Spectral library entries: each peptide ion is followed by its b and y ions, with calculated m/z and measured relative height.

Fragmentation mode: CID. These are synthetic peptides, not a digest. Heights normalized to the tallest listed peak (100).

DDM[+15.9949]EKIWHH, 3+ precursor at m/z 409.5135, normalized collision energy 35
156.077/12 "y1"
231.061/16 "b2"
240.111/11 "y3 2+"
293.136/4 "y2"
296.653/17 "y4 2+"
318.121/10 "b5 2+"
360.701/52 "y5 2+"
374.663/11 "b6 2+"
378.097/24 "b3"
425.222/11 "y6 2+"
467.702/6 "b7 2+"
479.215/37 "y3"
498.740/100 "y7 2+"
507.139/7 "b4"
536.232/26 "b8 2+"
556.253/35 "y8 2+"
592.299/8 "y4"
635.234/16 "b5"
748.318/2 "b6"

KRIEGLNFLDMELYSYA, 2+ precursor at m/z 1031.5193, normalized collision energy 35
503.214/6 "y4"
527.330/8 "b4"
536.319/3 "b9 2+"
584.352/6 "b5"
593.833/3 "b10 2+"
616.298/6 "y5"
659.353/6 "b11 2+"
697.436/17 "b6"
723.874/14 "b12 2+"
745.340/3 "y6"
780.416/22 "b13 2+"
811.478/53 "b7"
861.948/47 "b14 2+"
876.381/8 "y7"
905.464/64 "b15 2+"
958.547/22 "b8"
967.472/8 "y16 2+"
986.995/100 "b16 2+"
991.408/6 "y8"
1071.631/22 "b9"
1186.658/58 "b10"
1317.698/14 "b11"
1446.741/22 "b12"
1559.825/25 "b13"
1722.888/3 "b14"

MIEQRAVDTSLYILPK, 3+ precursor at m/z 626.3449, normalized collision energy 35
244.166/8 "y2"
245.132/8 "b2"
357.250/9 "y3"
365.189/3 "b6 2+"
374.174/3 "b3"
414.723/10 "b7 2+"
417.260/1 "y7 2+"
467.784/3 "y8 2+"
470.334/6 "y4"
472.237/6 "b8 2+"
502.233/3 "b4"
522.761/10 "b9 2+"
525.297/2 "y9 2+"
566.277/14 "b10 2+"
574.832/2 "y10 2+"
610.350/5 "y11 2+"
633.397/25 "y5"
658.334/1 "b5"
688.401/2 "y12 2+"
704.350/13 "b12 2+"
729.371/4 "b6"
746.481/19 "y6"
752.430/11 "y13 2+"
760.893/20 "b13 2+"
817.435/100 "b14 2+"
828.440/6 "b7"
833.513/12 "y7"
865.961/3 "b15 2+"
873.493/15 "y15 2+"
934.561/6 "y8"
943.467/4 "b8"
1044.514/1 "b9"
1049.588/14 "y9"
1131.546/1 "b10"

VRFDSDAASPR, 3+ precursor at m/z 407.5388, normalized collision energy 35
180.106/4 "y3 2+"
215.624/8 "y4 2+"
251.143/13 "y5 2+"
256.177/2 "b2"
272.172/15 "y2"
303.156/3 "b5 2+"
308.656/4 "y6 2+"
352.172/5 "y7 2+"
359.204/94 "y3"
360.669/39 "b6 2+"
396.188/100 "b7 2+"
430.241/62 "y4"
431.706/82 "b8 2+"
475.222/10 "b9 2+"
483.220/6 "y9 2+"
501.278/11 "y5"
518.272/8 "b4"
605.304/6 "b5"
616.305/1 "y6"
720.331/19 "b6"
791.368/9 "b7"

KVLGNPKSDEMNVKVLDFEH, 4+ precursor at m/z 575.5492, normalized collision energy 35
228.171/2 "b2"
285.119/2 "y2"
341.255/2 "b3"
369.237/2 "b7 2+"
380.187/2 "y6 2+"
398.276/1 "b4"
432.188/13 "y3"
438.555/1 "b12 3+"
444.235/5 "y7 2+"
470.267/2 "b9 2+"
471.578/1 "b13 3+"
492.566/1 "y12 3+"
493.769/4 "y8 2+"
512.319/4 "b5"
514.277/4 "b14 3+"
521.577/3 "y13 3+"
534.788/5 "b10 2+"
547.215/15 "y4"
550.790/4 "y9 2+"
564.275/5 "y14 3+"
584.994/2 "b16 3+"
596.626/10 "y15 3+"
600.308/2 "b11 2+"
609.372/3 "b6"
616.311/9 "y10 2+"
623.336/17 "b17 3+"
634.640/1 "y16 3+"
653.647/17 "y17 3+"
657.330/8 "b12 2+"
660.299/15 "y5"
672.359/6 "b18 3+"
680.832/6 "y11 2+"
691.342/100 "y18 3+"
706.864/18 "b13 2+"
715.373/18 "b19 3+"
724.365/42 "y19 3+"
737.467/5 "b7"
738.345/5 "y12 2+"
759.367/17 "y6"
770.911/9 "b14 2+"
781.861/27 "y13 2+"
820.445/4 "b15 2+"
876.987/2 "b16 2+"
887.462/4 "y7"
894.435/6 "y15 2+"
934.501/1 "b17 2+"
986.531/1 "y8"
1008.035/3 "b18 2+"

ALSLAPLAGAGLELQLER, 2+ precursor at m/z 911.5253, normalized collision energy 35
272.160/2 "b3"
304.162/1 "y2"
385.245/2 "b4"
417.246/5 "y3"
456.282/12 "b5"
545.304/8 "y4"
553.334/3 "b6"
635.362/5 "y12 2+"
658.388/12 "y5"
666.419/4 "b7"
683.888/28 "y13 2+"
719.407/21 "y14 2+"
737.456/9 "b8"
775.949/7 "y15 2+"
787.431/17 "y6"
794.477/4 "b9"
819.465/7 "y16 2+"
865.514/14 "b10"
876.007/4 "y17 2+"
900.515/7 "y7"
922.536/2 "b11"
957.536/33 "y8"
1028.573/10 "y9"
1035.620/7 "b12"
1085.595/47 "y10"
1156.632/14 "y11"
1164.662/6 "b13"
1269.716/3 "y12"
1277.746/5 "b14"
1366.769/100 "y13"
1405.805/5 "b15"
1437.806/7 "y14"
1518.889/2 "b16"
1647.932/3 "b17"

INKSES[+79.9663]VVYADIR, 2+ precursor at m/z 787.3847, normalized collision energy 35
228.134/1 "b2"
288.203/44 "y2"
356.229/4 "b3"
368.703/3 "y6 2+"
370.155/1 "b6 2+"
403.230/9 "y3"
418.237/8 "y7 2+"
419.689/2 "b7 2+"
443.261/5 "b4"
469.223/1 "b8 2+"
474.267/8 "y4"
501.736/3 "y8 2+"
550.755/2 "b9 2+"
566.258/2 "y9 2+"
572.304/7 "b5"
609.774/2 "y10 2+"
637.330/26 "y5"
643.787/3 "b11 2+"
673.821/25 "y11 2+"
700.329/7 "b12 2+"
730.843/16 "y12 2+"
736.399/24 "y6"
739.302/100 "b6"
835.467/10 "y7"
838.371/2 "b7"
937.439/8 "b8"
1002.466/12 "y8"
1100.502/4 "b9"
1131.508/2 "y9"
1171.539/4 "b10"
1218.540/8 "y10"
1286.566/25 "b11"
1399.651/2 "b12"

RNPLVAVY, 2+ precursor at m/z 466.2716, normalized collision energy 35
182.081/26 "y1"
281.150/5 "y2"
326.200/13 "b6 2+"
352.187/5 "y3"
375.735/100 "b7 2+"
451.255/4 "y4"
481.288/3 "b4"
580.357/11 "b5"
651.394/20 "b6"
750.462/63 "b7"

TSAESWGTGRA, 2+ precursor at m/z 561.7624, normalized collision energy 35
189.087/10 "b2"
231.127/1 "y5 2+"
246.156/4 "y2"
260.124/5 "b3"
303.178/20 "y3"
367.683/1 "y7 2+"
389.167/23 "b4"
404.225/22 "y4"
432.204/2 "y8 2+"
461.247/100 "y5"
467.723/26 "y9 2+"
476.199/12 "b5"
511.239/11 "y10 2+"
517.239/82 "b10 2+"
647.326/46 "y6"
662.278/21 "b6"
719.299/5 "b7"
734.358/66 "y7"
820.347/5 "b8"
863.401/28 "y8"
877.369/1 "b9"
934.438/33 "y9"

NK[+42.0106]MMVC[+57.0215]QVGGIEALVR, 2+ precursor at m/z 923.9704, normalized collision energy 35
274.187/1 "y2"
285.156/11 "b2"
387.271/10 "y3"
416.196/23 "b3"
458.309/19 "y4"
517.235/1 "b8 2+"
521.306/1 "y10 2+"
547.237/18 "b4"
574.256/3 "b10 2+"
587.351/46 "y5"
601.322/4 "y11 2+"
630.799/2 "b11 2+"
646.305/21 "b5"
650.856/1 "y12 2+"
695.320/5 "b12 2+"
700.435/11 "y6"
716.376/4 "y13 2+"
730.838/3 "b13 2+"
757.457/35 "y7"
781.896/4 "y14 2+"
787.380/5 "b14 2+"
806.336/16 "b6"
814.478/100 "y8"
836.915/4 "b15 2+"
866.949/10 "y15 2+"
913.547/36 "y9"
934.394/6 "b7"
1033.463/59 "b8"
1041.605/27 "y10"
1090.484/13 "b9"
1147.506/9 "b10"
1201.636/86 "y11"
1260.590/32 "b11"
1300.704/40 "y12"
1389.632/17 "b12"
1431.745/33 "y13"
1460.669/11 "b13"
1562.785/30 "y14"
1573.754/15 "b14"
1672.822/21 "b15"

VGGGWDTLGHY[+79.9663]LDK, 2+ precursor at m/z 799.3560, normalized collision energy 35
262.140/7 "y2"
271.140/1 "b4"
375.224/12 "y3"
457.219/14 "b5"
463.213/2 "y7 2+"
490.733/2 "b10 2+"
513.736/3 "y8 2+"
571.250/7 "y9 2+"
572.246/21 "b6"
612.248/15 "b11 2+"
618.253/72 "y4"
664.290/26 "y10 2+"
668.790/15 "b12 2+"
673.294/12 "b7"
692.800/28 "y11 2+"
721.311/100 "y12 2+"
726.303/29 "b13 2+"
749.822/51 "y13 2+"
755.312/46 "y5"
786.378/26 "b8"
812.334/94 "y6"
843.400/9 "b9"
925.418/56 "y7"
980.458/62 "b10"
1026.466/76 "y8"
1141.493/48 "y9"
1223.488/28 "b11"
1327.572/4 "y10"
1336.572/24 "b12"
1384.593/2 "y11"
1441.615/1 "y12"
1451.599/42 "b13"
1498.636/2 "y13"

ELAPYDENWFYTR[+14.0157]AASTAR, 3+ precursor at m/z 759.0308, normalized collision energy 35
243.134/6 "b2"
314.171/2 "b3"
505.273/2 "y5"
579.307/2 "y10 2+"
672.346/4 "y11 2+"
729.368/6 "y12 2+"
793.889/8 "y13 2+"
851.403/16 "y14 2+"
932.934/8 "y15 2+"
981.461/100 "y16 2+"
1016.979/53 "y17 2+"